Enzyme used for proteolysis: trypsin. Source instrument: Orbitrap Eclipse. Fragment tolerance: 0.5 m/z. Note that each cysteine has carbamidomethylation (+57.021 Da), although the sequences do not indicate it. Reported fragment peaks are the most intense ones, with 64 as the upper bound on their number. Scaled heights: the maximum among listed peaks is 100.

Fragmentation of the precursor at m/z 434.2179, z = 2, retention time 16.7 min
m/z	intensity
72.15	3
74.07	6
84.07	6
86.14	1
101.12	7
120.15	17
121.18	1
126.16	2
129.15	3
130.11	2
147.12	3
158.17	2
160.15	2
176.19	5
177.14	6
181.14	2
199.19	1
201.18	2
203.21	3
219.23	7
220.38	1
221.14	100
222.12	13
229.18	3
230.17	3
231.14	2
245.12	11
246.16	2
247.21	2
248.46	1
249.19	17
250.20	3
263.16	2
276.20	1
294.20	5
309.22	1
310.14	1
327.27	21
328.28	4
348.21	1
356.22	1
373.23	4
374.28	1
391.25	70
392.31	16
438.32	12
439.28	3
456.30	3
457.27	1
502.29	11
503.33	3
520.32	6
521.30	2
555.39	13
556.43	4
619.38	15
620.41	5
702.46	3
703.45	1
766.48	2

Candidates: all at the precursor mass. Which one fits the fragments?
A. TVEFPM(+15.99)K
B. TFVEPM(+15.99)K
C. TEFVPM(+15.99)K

Option B.

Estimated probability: 0.99
Explained peaks: 147.12 y1 +K; 294.20 y2 +M(+15.99); 391.25 y3 +P; 520.32 y4 +E; 619.38 y5 +V; 249.19 b2 +TF; 129.15 y1-H2O; 373.23 y3-H2O; 502.29 y4-H2O; 74.07 a1; 221.14 a2; 72.15 V immonium; 120.15 F immonium; 392.31 y3+i; 521.30 y4+i; 620.41 y5+i